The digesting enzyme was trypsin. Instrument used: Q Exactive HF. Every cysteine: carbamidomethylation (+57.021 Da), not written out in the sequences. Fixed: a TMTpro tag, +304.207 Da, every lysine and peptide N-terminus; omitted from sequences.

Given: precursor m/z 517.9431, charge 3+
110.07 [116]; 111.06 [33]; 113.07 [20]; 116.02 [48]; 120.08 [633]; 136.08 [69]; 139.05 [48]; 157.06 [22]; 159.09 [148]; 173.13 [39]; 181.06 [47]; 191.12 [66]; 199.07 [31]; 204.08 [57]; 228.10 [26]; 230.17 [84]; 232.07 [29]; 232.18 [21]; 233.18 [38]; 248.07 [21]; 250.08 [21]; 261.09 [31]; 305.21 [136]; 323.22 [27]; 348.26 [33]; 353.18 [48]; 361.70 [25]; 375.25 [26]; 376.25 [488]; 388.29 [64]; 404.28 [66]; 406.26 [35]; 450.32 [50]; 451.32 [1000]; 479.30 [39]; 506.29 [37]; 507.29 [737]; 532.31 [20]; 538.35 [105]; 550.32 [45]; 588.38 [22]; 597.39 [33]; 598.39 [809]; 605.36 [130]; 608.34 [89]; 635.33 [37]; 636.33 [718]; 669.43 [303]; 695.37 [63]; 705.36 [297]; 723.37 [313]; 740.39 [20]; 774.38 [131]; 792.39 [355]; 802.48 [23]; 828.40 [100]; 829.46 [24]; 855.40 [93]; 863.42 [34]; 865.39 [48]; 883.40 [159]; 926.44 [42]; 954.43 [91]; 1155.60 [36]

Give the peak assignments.
y1 at 451.32, y2 at 598.39, y3 at 669.43, y4 at 829.46, b1 at 376.25, b2 at 507.29, b3 at 636.33, b4 at 723.37, b5 at 883.40, b6 at 954.43, b4-H2O at 705.36, b5-H2O at 865.39, a1 at 348.26, a2 at 479.30, a3 at 608.34, a4 at 695.37, a5 at 855.40, a6 at 926.44, internal-CA-CO at 204.08, internal-CA at 232.07, internal-SC at 248.07, internal-ME at 261.09, imm(F) at 120.08, tag ion at 305.21

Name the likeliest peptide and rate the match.
1. AMESCAFK 0.99

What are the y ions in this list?
y1, y2, y3 and y4.

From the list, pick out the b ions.
b1, b2, b3, b4, b5 and b6.

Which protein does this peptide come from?
Mitochondrial import inner membrane translocase subunit Tim22 (Timm22, Q9JKW1), residues 63 to 70.

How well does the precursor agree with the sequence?
Compared with the calculated m/z (517.9433), the error amounts to -0.5 ppm.